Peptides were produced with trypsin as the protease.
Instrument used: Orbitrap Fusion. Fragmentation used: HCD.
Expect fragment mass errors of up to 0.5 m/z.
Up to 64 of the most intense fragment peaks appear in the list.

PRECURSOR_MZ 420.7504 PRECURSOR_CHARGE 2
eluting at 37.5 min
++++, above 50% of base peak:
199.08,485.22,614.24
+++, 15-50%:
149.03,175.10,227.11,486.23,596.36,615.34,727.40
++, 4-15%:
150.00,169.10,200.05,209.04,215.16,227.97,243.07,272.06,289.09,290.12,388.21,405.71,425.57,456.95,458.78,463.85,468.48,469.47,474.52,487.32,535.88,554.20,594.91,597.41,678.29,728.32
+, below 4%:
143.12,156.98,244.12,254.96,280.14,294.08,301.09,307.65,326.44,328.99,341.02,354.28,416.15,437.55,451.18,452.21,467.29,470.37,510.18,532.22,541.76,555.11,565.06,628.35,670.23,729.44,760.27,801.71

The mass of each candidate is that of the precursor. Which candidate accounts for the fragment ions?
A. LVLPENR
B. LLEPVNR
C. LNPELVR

Answer: B
The matched b and y ions number 5 for A, 9 for B and 4 for C.

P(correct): 0.99
What each peak is: 175.10 is y1; 289.09 is y2; 388.21 is y3; 485.22 is y4; 243.07 is y4^2; 614.24 is y5; 727.40 is y6; 227.11 is b2; 272.06 is y2-NH3; 596.36 is y5-H2O; 209.04 is b2-H2O; 199.08 is a2; 486.23 is y4 M+1; 597.41 is y5-H2O M+1; 615.34 is y5 M+1